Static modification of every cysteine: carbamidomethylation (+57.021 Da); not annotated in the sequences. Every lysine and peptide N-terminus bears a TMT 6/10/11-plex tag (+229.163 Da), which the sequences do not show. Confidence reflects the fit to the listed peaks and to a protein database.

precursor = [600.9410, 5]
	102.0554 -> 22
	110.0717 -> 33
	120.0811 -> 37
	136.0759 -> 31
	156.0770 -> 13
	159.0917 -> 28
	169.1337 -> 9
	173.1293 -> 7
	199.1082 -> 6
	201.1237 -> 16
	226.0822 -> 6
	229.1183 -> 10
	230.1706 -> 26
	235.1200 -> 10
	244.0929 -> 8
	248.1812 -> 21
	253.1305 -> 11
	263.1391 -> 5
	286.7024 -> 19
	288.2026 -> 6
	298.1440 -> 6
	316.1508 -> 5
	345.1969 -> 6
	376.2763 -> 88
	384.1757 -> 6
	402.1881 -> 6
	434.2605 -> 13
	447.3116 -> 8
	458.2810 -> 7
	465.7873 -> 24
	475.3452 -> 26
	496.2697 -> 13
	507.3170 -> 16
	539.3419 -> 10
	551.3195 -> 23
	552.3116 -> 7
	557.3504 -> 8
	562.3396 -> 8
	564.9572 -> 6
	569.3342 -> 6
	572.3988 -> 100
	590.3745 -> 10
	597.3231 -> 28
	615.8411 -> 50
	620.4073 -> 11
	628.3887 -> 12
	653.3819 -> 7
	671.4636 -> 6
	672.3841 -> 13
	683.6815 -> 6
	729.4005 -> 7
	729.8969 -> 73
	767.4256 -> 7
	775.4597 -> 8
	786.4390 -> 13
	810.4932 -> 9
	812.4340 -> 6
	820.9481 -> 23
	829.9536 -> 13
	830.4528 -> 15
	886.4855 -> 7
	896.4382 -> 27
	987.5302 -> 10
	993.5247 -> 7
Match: DKLDGNELDLSLSDLNEVPVK (high)
Formula: C123[13C]12H225N28[15N]3O44; Error: +1.7 ppm; Explained intensity: 55%; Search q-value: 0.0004; From protein: Leucine-rich repeat-containing protein 59 (LRRC59, Q96AG4); Residues: 13-33; Protein's organism: Homo sapiens; Stretches of unproven order: K2-D4, G5-N6, L12-D14, L15-E17
Labelled peaks: y1 = 376.2763, y2 = 475.3452, y3 = 572.3988, y3(2+) = 286.7024, y4 = 671.4636, b1 = 345.1969, b4(2+) = 465.7873, b6(2+) = 551.3195, b7(2+) = 615.8411, b8(2+) = 672.3841, b9(2+) = 729.8969, b10(2+) = 786.4390, b11(2+) = 829.9536, b14(2+) = 987.5302, b11-H2O(2+) = 820.9481, int. LS-CO = 173.1293, int. LS = 201.1237, int. NE-H2O = 226.0822, int. LD = 229.1183, int. NE = 244.0929, int. DLS = 316.1508, imm(E) = 102.0554, intact tag = 230.1706, b11(2+) isotope = 830.4528

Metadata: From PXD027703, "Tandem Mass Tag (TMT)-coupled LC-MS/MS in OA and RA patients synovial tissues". Organism: Homo sapiens. Proteolytic enzyme: trypsin. Mass spectrometer: Q Exactive. Fragmentation method: HCD.